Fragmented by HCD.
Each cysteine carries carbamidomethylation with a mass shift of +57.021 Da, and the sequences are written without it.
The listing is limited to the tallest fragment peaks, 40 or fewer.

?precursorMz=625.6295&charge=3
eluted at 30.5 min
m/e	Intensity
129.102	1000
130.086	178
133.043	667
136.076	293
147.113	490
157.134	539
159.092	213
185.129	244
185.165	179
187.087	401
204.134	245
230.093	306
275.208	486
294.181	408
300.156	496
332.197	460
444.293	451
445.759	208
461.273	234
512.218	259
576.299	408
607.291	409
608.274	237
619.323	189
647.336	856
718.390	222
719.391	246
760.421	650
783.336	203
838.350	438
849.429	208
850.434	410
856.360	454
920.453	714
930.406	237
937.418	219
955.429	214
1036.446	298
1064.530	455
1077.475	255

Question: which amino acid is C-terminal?
It is lysine (K).

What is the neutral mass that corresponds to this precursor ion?
The expression (m/z − 1.00728) × 3 evaluates to 1873.867 Da.

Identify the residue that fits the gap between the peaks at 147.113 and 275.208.
The gap comes to 128.095. The residue that fits is lysine (K), residue mass 128.095.

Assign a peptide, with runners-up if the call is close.
[Carbamyl]-WVSHDSTVCLADADKK
Reliability: secure, 99%

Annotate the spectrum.
y1-H2O at 129.10; y1-NH3 at 130.09; imm. C(cam) at 133.04; y1 at 147.11; imm. W at 159.09; b1 at 230.09; y2 at 275.21; LAD internal at 300.16; y4 at 461.27; y5 at 576.30; y6 at 647.34; y7 at 760.42; b7-H2O at 838.35; b7 at 856.36; y8 at 920.45; b8-H2O at 937.42; b8 at 955.43

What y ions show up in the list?
y1, y2, y4, y5, y6, y7 and y8.